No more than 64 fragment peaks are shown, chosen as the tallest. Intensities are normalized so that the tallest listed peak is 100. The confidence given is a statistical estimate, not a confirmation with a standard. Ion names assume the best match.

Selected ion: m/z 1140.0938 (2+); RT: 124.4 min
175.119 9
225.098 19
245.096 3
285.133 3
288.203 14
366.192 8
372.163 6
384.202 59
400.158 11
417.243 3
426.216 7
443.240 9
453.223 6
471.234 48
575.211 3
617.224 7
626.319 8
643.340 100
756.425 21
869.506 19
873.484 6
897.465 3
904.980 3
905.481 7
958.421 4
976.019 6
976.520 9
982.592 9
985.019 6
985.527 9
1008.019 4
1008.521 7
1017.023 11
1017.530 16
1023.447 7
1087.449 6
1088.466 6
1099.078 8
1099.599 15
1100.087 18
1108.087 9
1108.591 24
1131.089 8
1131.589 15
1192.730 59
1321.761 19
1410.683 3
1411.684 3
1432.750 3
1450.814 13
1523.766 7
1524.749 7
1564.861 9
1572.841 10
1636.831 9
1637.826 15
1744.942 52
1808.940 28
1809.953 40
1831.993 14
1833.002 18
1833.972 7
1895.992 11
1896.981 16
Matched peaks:
  175.12 y_1
  288.20 y_2
  417.24 y_3
  643.34 y_5
  756.43 y_6
  869.51 y_7
  982.59 y_8
  1192.73 y_10
  1321.76 y_11
  1450.81 y_12
  1564.86 y_13
  1808.94 y_15
  904.98 y_15++
  1895.99 y_16
  1017.02 y_17++
  384.20 b_3
  471.23 b_4
  958.42 b_8
  1087.45 b_9
  1410.68 b_12
  1523.77 b_13
  1636.83 b_14
  626.32 y_5-NH3
  1744.94 y_15-CH4SO
  985.02 y_17-CH4SO++
  1008.02 y_17-H2O++
  1008.52 y_17-NH3++
  366.19 b_3-H2O
  453.22 b_4-H2O
  1023.45 b_9-CH4SO
  1572.84 b_14-CH4SO
  443.24 a_4
  1108.09 prec-CH4SO++
  1131.09 prec-H2O++
  1131.59 prec-NH3++
  225.10 int(HS)
  245.10 int(PM(+15.99))
  285.13 int(FH)
  372.16 int(FHS)
  617.22 int(PM(+15.99)NEE)
  985.53 y_17-CH4SO++ isotope
  1017.53 y_17++ isotope
  1411.68 b_12 isotope
  1637.83 b_14 isotope
  1809.95 y_15 isotope
  1896.98 y_16 isotope
Likeliest peptide: VFHSPM(+15.99)NEEPLLLIPEELR
Estimated confidence: 0.99
Monoisotopic mass: 2278.1668 Da | Precursor mass error: +2.8 ppm | Cleavages seen: 14 of 18 | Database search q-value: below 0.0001 | Source protein: Serine protein kinase (B9G79_17180, A0A1Z3NCL3) | Residues: 168-186 | Observed mass: 2278.173 Da

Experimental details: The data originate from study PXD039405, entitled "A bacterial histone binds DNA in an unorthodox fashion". Sample details: organism: Bdellovibrio bacteriovorus; material: cells; extract: whole cell extract; method: Q Exactive, HCD, 120 min gradient. Digestion was done with trypsin. The peptide ions were fragmented by HCD.